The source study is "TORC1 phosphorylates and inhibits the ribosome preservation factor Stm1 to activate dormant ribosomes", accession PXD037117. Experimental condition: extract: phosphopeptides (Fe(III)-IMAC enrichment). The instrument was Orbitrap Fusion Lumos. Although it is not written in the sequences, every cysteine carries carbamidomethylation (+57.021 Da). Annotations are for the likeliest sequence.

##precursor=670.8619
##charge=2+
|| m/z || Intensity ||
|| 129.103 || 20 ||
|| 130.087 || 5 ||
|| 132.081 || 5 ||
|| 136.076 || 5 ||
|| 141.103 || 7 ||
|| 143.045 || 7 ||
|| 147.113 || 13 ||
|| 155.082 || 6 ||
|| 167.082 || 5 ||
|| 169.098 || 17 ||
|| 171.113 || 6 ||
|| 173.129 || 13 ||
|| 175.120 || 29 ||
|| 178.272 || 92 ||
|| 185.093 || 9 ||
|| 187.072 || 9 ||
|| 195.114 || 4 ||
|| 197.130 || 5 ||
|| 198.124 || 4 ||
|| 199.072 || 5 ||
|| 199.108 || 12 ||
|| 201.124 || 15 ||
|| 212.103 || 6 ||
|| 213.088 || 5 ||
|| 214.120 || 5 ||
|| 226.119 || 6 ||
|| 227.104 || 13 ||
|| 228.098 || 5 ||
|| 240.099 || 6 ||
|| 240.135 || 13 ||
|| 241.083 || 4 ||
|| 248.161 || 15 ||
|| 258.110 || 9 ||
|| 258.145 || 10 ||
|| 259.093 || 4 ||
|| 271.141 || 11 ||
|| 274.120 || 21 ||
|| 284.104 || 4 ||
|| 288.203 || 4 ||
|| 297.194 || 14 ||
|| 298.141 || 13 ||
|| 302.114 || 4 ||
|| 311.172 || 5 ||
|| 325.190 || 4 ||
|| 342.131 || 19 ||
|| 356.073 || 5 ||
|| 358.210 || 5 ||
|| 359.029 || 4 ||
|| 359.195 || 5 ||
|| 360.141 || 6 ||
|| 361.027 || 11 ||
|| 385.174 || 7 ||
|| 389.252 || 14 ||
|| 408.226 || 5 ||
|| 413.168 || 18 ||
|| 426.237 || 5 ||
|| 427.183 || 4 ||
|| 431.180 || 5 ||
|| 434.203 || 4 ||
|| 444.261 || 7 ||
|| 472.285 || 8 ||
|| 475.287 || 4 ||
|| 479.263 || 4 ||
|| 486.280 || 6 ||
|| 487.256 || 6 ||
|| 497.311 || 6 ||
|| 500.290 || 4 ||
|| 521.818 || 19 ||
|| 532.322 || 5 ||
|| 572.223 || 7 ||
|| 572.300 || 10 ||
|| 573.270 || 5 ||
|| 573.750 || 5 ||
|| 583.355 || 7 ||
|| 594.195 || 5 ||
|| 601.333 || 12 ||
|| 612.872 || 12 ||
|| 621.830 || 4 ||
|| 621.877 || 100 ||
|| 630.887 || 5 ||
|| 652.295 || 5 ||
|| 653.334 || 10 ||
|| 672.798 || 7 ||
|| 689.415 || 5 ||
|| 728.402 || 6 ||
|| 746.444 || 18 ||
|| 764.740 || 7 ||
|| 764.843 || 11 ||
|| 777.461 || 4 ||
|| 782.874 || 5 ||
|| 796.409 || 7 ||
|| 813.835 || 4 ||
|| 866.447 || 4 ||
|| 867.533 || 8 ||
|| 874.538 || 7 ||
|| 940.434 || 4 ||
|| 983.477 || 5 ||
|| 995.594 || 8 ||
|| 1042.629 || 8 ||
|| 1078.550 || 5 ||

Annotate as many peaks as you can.
y1: 147.11
y2: 248.16
y4: 475.29
y6: 689.42
y7: 746.44
y8: 874.54
b2: 201.12
b8: 866.45
y1-H2O: 129.10
y1-NH3: 130.09
y3-H2O: 358.21
y3-NH3: 359.20
y9-H3PO4 2+: 472.29
y10-H3PO4: 1042.63
y10-H3PO4 2+: 521.82
b5-H3PO4: 497.31
b9-H3PO4: 867.53
b10-H3PO4: 995.59
a2: 173.13
precursor-H3PO4 2+: 621.88

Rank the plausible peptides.
1. SLVS[Phospho]KGTLVQTK, almost certain, 99%

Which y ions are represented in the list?
y1, y2, y4, y6, y7 and y8.